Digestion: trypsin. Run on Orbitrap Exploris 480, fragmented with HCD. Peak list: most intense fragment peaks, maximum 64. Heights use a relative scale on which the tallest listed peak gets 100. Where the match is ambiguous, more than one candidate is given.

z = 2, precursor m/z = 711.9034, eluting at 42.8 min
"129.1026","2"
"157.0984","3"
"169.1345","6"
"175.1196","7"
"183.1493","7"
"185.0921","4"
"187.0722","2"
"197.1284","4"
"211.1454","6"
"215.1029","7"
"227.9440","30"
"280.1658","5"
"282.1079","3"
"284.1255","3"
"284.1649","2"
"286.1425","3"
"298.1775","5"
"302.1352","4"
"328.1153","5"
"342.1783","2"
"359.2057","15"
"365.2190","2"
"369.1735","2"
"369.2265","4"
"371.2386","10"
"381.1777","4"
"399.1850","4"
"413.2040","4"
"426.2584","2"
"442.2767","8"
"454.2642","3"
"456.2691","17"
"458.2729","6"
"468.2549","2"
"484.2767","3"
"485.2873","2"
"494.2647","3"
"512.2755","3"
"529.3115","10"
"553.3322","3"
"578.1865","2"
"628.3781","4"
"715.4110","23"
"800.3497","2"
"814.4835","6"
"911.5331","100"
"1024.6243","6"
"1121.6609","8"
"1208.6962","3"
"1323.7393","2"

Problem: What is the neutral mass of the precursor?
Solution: By the relation M = (m/z − 1.00728) × 2, M is 1421.792 Da.

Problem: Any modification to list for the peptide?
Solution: No reportable modification.

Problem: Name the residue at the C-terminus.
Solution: R (arginine).

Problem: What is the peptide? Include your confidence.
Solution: VDSPLPVSVAVPSR - 99%

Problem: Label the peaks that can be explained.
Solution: 157.0984: SP-CO internal; 169.1345: PV-CO internal; 175.1196: y1; 183.1493: PL-CO internal; 185.0921: SP internal; 197.1284: PV internal; 211.1454: PL internal; 215.1029: b2; 280.1658: SPL-H2O internal; 284.1255: b3-H2O; 298.1775: SPL internal; 302.1352: b3; 342.1783: y3-NH3; 359.2057: y3; 381.1777: b4-H2O; 399.1850: b4; 413.2040: DSPL internal; 454.2642: PVSVA internal; 456.2691: y9++; 458.2729: y4; 484.2767: a5; 494.2647: b5-H2O; 512.2755: b5; 529.3115: y5; 553.3322: PVSVAV internal; 628.3781: y6; 715.4110: y7; 814.4835: y8; 911.5331: y9; 1024.6243: y10; 1121.6609: y11; 1208.6962: y12; 1323.7393: y13

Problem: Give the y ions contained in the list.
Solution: y1, y3, y4, y5, y6, y7, y8, y9, y10, y11, y12 and y13.

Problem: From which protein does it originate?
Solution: PGC-1 and ERR-induced regulator in muscle protein 1 (GW7_21697, G5ATR7, Heterocephalus glaber), residues 439 to 452 (shared; other genes: 1).

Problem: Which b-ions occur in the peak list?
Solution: b2, b3, b4 and b5.